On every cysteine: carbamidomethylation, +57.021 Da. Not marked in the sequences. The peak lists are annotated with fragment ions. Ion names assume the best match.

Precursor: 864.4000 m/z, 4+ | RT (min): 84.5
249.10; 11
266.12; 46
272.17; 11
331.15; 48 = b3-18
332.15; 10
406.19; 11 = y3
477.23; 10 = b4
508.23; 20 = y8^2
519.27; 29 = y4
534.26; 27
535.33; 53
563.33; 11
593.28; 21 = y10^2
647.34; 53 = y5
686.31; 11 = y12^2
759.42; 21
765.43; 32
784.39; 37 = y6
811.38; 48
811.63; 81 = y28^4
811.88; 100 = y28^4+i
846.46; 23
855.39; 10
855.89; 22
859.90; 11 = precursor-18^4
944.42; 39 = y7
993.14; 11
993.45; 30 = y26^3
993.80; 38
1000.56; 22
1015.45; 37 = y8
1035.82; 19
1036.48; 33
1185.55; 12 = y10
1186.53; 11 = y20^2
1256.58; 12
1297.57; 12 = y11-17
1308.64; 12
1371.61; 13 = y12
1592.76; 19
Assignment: NPHQALLHTAN(deam)RPEDECVGEGLACHQLCAR (prob. 0.45); or NPHQ(deam)ALLHTANRPEDECVGEGLACHQLCAR (prob. 0.15); or NPHQALLHTANRPEDECVGEGLACHQLCAR selected as M+1 (prob. 0.15); or N(deam)PHQALLHTANRPEDECVGEGLACHQLCAR (prob. 0.10)
Protein: Receptor tyrosine-protein kinase erbB-2 (ERBB2, P04626)
Residues: 488-517
Organism: Homo sapiens

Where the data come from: organism=Homo sapiens. Cells lysed in SDS buffer, briefly run on NuPAGE gel, in-gel trypsin digestion; nanoACQUITY UPLC BEH C18 245 min gradient, Q Exactive Plus or HF, top-20 DDA; MaxQuant LFQ. Sample details: strain: OVISE; material: cultured cells; genotype: ARID1A mutant with tet-inducible wild-type ARID1A; treatment: doxycycline (ARID1A induction); dose: 1 µg/ml; time: 96 h; medium: RPMI 1640 with 10% fetal calf serum. Digestion enzyme: trypsin. Fragmentation: HCD.